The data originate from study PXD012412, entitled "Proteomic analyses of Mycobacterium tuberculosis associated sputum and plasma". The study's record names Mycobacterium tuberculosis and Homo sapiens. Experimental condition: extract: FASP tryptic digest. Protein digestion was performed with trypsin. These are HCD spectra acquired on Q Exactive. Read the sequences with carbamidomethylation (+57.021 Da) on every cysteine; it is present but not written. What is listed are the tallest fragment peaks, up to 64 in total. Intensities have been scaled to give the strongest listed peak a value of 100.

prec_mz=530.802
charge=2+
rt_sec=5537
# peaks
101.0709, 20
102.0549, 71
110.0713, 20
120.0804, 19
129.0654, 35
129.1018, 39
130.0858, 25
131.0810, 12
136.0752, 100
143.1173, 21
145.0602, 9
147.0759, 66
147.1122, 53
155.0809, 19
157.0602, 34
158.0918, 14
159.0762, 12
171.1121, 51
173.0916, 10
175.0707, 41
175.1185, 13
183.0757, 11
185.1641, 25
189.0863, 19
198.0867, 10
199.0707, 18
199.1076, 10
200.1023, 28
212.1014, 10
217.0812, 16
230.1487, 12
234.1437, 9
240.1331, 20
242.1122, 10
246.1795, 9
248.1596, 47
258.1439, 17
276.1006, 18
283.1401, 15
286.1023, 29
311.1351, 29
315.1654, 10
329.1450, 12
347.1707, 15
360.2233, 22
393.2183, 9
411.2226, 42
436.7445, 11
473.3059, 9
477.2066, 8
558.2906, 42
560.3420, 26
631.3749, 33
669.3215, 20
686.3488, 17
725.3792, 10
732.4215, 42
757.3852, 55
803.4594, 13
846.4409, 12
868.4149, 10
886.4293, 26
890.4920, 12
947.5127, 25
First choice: LGSATASINVK
Chance of being right: 99%
Modifications: none | Bond coverage: 10 of 10 | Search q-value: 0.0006 | Protein: Titin (TTN, Q8WZ42) | Precursor neutral mass: 1059.589 Da | Residues the ladder does not order: none
Peak annotations:
147.1122	y1
246.1795	y2
360.2233	y3
473.3059	y4
560.3420	y5
631.3749	y6
732.4215	y7
803.4594	y8
890.4920	y9
947.5127	y10
171.1121	b2
258.1439	b3
129.1018	y1-H2O
130.0858	y1-NH3
436.7445	y9-H2O^2
240.1331	b3-H2O
143.1173	a2
230.1487	a3
315.1654	int SIN